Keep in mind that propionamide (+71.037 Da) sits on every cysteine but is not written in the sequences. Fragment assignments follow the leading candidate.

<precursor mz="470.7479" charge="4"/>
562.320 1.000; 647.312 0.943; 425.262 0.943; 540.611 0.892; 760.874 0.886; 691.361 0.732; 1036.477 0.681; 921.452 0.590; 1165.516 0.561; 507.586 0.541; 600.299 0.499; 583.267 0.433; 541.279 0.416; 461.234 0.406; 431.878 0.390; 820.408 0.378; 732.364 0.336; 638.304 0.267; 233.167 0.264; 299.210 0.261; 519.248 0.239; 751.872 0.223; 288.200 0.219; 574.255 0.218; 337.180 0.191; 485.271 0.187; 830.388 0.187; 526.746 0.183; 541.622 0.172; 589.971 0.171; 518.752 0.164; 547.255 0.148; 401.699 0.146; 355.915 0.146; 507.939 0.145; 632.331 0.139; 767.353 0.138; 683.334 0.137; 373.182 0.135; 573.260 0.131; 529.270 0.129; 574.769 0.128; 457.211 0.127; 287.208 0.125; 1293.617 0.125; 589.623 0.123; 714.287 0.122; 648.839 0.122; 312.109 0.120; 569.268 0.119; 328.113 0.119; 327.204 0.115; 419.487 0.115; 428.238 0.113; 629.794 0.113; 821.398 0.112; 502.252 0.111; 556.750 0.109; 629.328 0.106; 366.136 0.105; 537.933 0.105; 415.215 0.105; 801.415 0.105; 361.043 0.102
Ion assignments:
288.200,y2 +LR
425.262,y3 +H
562.320,y4 +H
691.361,y5 +E
820.408,y6 +E
921.452,y7 +T
461.234,y7^2
1036.477,y8 +D
518.752,y8^2
1165.516,y9 +E
583.267,y9^2
1293.617,y10 +K
647.312,y10^2
431.878,y10^3
732.364,y12^2 +GI
760.874,y13^2 +G
507.586,y13^3
540.611,y14^3 +V
589.623,y15^3 +F
337.180,y5-18^2
401.699,y6-18^2
574.255,y9-18^2
638.304,y10-18^2
751.872,y13-18^2
801.415,y14-18^2
233.167,a2
299.210,GIK internal
327.204,VGGI internal
Candidate peptides: {"IFVGGIKEDTEEHHLR": 0.50, "LFVGGIKEDTEEHHLR": 0.50}

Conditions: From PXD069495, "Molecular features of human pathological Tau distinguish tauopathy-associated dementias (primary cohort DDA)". Sample origin: Homo sapiens. Recorded for this sample: material: cerebral cortex; clinical group: chronic traumatic encephalopathy; extract: sarkosyl-insoluble fraction. Proteins were cut into peptides with trypsin. Measured on timsTOF Pro.